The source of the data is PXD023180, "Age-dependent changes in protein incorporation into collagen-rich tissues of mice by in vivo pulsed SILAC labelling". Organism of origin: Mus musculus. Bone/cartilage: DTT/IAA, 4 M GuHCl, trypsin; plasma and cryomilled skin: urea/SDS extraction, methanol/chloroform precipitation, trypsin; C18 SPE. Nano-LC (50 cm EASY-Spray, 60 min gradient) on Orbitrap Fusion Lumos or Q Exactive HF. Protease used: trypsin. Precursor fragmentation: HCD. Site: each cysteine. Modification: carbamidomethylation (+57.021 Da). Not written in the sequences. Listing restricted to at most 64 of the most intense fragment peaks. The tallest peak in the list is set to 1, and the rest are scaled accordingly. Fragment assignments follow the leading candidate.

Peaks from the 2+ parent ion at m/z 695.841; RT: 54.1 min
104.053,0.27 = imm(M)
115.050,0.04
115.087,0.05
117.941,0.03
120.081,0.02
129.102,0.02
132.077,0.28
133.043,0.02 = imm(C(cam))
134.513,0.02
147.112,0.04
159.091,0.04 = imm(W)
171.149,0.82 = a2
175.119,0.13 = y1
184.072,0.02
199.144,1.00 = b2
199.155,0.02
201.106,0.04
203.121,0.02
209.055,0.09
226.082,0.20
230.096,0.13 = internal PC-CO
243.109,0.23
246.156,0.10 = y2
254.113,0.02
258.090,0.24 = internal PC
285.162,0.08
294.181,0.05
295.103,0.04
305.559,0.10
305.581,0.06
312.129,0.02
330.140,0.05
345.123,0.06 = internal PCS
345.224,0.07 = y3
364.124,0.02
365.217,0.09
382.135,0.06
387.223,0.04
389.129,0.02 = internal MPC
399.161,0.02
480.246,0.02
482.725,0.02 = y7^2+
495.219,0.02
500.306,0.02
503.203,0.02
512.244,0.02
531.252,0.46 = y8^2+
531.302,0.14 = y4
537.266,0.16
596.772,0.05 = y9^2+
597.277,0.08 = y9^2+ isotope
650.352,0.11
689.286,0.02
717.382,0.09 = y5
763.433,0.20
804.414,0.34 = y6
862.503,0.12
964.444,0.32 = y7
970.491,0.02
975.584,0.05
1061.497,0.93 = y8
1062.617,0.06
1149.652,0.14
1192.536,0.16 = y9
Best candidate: VVMPCSWWVAR - 0.99
Elemental formula: C64H95N17O14S2
Calculated monoisotopic mass: 1389.6686 Da
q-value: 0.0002
Protein match: Leukocyte cell-derived chemotaxin 1 (Cnmd, Q9Z1F6)
Observed mass: 1389.667 Da
Stretches of unproven order: none